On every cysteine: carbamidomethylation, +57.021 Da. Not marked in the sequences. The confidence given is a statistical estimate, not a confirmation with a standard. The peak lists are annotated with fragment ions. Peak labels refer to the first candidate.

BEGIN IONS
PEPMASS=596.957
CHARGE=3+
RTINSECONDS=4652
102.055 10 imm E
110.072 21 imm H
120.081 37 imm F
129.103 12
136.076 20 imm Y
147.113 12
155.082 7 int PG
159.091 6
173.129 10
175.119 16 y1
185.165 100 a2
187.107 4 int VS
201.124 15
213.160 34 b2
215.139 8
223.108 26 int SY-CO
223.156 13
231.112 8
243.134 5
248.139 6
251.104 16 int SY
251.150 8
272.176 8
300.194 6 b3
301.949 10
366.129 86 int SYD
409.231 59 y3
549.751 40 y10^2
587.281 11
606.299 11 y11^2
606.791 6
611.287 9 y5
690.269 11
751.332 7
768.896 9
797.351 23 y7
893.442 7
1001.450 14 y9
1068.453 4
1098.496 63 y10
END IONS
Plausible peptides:
1) LVSYDLPGFGESDPHR: 0.99
Calculated mass: 1787.8479 Da | Matched intensity: 77% | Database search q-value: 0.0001 | Residues the ladder does not order: L1-V2, Y4-D5, G8-F9, G10-E11, S12-D13, P14-H15

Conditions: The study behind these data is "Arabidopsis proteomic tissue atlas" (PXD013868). Sample origin: Arabidopsis thaliana. Conditions of this sample: strain: Columbia-0; genotype: wild type. Digested with trypsin. Peptides were fragmented with HCD and the spectra were recorded on Q Exactive HF.